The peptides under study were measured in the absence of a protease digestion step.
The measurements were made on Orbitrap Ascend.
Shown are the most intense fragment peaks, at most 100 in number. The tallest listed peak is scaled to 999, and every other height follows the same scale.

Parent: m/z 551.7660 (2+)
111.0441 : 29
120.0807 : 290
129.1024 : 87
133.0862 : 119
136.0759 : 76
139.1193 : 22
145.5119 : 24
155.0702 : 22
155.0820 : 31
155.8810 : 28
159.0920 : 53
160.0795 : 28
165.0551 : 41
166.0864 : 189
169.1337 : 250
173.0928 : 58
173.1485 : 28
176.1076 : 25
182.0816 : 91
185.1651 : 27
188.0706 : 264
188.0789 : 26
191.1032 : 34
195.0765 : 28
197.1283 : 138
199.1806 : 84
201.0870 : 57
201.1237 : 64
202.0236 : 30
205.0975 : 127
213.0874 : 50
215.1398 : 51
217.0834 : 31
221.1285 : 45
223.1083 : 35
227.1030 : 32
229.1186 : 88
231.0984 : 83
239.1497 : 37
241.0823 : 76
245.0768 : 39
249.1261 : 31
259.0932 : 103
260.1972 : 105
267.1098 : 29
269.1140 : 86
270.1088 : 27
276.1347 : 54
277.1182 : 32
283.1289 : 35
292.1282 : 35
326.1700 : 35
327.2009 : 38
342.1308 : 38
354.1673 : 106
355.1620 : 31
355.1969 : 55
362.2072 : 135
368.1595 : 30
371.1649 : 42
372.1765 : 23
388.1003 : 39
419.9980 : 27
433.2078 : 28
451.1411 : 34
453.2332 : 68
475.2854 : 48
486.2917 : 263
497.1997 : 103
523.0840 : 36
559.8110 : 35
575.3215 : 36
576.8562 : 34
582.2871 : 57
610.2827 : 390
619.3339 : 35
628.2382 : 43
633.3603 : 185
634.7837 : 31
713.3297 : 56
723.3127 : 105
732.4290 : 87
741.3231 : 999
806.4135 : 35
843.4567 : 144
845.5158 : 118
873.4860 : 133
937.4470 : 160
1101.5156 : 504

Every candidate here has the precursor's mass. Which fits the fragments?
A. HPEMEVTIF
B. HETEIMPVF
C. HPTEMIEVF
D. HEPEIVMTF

The answer is HETEIMPVF, option B.

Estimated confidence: firm, 99%
Peaks accounted for:
ion	m/z
Imm-F	120.08
y1	166.09
b2	267.11
y3	362.21
b3	368.16
b6 2+	371.16
b4	497.20
a5	582.29
b5	610.28
a6	713.33
b6-H2O	723.31
b6	741.32
b8	937.45